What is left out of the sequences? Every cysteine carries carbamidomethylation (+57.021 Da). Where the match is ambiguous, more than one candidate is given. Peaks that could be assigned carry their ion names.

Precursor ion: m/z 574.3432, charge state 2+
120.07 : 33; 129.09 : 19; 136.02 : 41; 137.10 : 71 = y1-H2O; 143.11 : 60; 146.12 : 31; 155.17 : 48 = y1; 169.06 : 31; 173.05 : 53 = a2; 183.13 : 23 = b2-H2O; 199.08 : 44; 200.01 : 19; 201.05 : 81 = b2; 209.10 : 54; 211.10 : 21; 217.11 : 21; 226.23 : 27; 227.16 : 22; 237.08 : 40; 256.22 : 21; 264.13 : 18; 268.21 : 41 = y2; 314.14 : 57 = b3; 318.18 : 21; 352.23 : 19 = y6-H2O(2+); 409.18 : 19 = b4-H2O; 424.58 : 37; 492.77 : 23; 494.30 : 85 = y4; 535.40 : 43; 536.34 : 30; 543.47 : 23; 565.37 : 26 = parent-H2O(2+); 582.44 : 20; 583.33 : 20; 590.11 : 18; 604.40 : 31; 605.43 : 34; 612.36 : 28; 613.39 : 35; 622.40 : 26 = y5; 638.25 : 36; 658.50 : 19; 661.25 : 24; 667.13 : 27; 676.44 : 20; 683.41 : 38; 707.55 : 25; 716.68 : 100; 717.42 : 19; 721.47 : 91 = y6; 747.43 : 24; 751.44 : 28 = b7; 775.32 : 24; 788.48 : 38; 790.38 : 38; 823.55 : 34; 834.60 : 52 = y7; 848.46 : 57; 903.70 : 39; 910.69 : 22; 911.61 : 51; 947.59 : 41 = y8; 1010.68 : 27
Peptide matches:
#1 AELIVQPELK(+8) (secure, 99%)
Modifications: a heavy SILAC label on K10 | Precursor mass error: -1.9 ppm | Intensity explained: 33% | Protein: Desmoplakin (DSP, P15924) | Taxon: Homo sapiens | Residues the ladder does not order: A1-E2

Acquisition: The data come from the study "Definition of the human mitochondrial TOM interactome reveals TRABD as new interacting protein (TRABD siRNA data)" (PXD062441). The sample was sourced from Homo sapiens. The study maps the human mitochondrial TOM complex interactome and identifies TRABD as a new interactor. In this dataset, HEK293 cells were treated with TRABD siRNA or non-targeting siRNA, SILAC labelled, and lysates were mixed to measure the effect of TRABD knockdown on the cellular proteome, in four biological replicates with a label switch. Experimental condition: strain: HEK293 Flp-In T-REx; material: whole cell lysate; medium: SILAC DMEM high glucose with 10% dialyzed FBS; time: 72 h after siRNA transfection; silac mix: TRABD siRNA versus non-targeting siRNA. Protease: trypsin. The spectra come from Orbitrap Ascend, and fragmentation was by HCD. Fragments were measured at unit resolution, so match them within 0.5 m/z.